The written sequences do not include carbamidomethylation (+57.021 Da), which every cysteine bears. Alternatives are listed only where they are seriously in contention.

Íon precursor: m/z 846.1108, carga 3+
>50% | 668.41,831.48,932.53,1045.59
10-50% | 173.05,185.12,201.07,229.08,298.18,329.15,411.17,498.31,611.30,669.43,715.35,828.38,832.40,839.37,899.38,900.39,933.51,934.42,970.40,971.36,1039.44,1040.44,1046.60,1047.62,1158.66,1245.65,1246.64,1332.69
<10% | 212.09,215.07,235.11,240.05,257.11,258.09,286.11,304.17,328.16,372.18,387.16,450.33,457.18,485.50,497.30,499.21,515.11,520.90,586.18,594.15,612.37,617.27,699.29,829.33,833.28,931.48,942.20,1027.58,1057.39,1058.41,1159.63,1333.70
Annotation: y1 +R[+10.0083] (185.12); y2 +I (298.18); y3 +L (411.17); y4 +S (498.31); y5 +L (611.30); y6 +G (668.41); y7 +Y (831.48); y8 +T (932.53); y9 +L (1045.59); y10 +L (1158.66); y11 +S (1245.65); y12 +S (1332.69); b2 +AE (201.07); b3 +Q (329.15); b4 +Q (457.18); b4++ (229.08); b5 +E (586.18); b6 +E (715.35); b7 +L (828.38); b8 +A (899.38); b8++ (450.33); b9 +A (970.40); b10 +S (1057.39); y9-H2O (1027.58); b10-H2O (1039.44); a2 (173.05); y4 13C (499.21); y5 13C (612.37); y6 13C (669.43); b7 13C (829.33); y7 13C (832.40); b8 13C (900.39); y8 13C (933.51); b9 13C (971.36); y9 13C (1046.60); b10 13C (1058.41); y11 13C (1246.64); y12 13C (1333.70)
Suggested sequence: AEQQEELAASFSSLLTYGLSLIR[+10.0083], 99%
Elemental formula: C106[13C]6H180N24[15N]4O38; Calculated mass: 2535.3096 Da; Precursor error: +0.4 ppm; Matched intensity: 79%; Bonds covered: 21 of 22; From protein: Protein unc-13 homolog D (UNC13D, Q70J99); Order not shown by the fragments: A1-E2

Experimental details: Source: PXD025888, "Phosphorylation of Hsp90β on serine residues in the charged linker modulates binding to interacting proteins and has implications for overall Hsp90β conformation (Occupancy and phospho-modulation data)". Biological source: Homo sapiens. Note that the instrument was Orbitrap Fusion. Fragments were measured at unit resolution, so match them within 0.5 m/z.